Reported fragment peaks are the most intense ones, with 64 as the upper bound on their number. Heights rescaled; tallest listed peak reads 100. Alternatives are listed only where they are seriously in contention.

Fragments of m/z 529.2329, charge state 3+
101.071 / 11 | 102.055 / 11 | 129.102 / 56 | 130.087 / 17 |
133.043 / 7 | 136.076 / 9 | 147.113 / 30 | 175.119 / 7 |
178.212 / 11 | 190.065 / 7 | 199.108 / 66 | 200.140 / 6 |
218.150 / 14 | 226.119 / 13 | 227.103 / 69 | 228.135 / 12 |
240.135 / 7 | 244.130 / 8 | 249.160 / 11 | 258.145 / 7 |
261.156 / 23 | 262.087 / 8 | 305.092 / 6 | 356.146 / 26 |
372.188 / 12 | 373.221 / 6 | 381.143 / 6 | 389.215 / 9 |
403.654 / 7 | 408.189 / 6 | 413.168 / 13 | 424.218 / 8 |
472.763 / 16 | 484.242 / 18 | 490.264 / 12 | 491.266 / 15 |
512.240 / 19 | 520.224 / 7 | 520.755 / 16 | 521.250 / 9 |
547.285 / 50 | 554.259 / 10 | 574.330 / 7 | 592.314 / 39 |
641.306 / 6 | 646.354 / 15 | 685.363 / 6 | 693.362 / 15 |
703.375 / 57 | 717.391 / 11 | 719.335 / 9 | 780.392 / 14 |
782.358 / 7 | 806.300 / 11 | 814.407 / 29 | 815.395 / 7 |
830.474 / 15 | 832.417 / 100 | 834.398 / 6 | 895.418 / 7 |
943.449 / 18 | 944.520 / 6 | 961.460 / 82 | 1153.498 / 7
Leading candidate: unidentified
Precursor neutral mass: 1584.677 Da

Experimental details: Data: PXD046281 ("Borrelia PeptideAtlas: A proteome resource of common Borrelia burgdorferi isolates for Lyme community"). Sampled organism(s): Borreliella burgdorferi. Recorded for this sample: run type: fraction series; strain: B31-5A4; extract: total proteome, high pH reversed-phase fractionation; fraction: fraction 4.